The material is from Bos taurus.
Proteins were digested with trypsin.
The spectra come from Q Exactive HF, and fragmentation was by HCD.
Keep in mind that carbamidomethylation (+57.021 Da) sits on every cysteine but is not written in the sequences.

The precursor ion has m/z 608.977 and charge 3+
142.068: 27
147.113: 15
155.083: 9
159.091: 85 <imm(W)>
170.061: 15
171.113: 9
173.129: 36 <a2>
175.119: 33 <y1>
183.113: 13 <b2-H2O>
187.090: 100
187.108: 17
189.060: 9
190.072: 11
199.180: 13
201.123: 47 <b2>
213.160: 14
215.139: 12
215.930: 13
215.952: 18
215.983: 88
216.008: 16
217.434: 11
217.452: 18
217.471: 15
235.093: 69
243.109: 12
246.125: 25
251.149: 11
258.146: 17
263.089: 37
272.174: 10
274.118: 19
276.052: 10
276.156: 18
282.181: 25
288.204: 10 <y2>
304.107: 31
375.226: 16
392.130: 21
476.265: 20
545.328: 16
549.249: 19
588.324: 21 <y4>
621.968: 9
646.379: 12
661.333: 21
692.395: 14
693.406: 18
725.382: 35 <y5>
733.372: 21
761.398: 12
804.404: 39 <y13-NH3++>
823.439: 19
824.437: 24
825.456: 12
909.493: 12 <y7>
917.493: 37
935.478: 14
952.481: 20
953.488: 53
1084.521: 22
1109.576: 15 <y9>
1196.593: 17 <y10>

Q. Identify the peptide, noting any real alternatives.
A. ISWNQSAEALHNWIR 0.99
Apparently also in the isolation window: MMEMFGLVEK [z=2] - 147.113 y1, 263.089 b2, 276.156 y2, 392.130 b3, 545.328 y5, 692.395 y6, 823.439 y7, 952.481 y8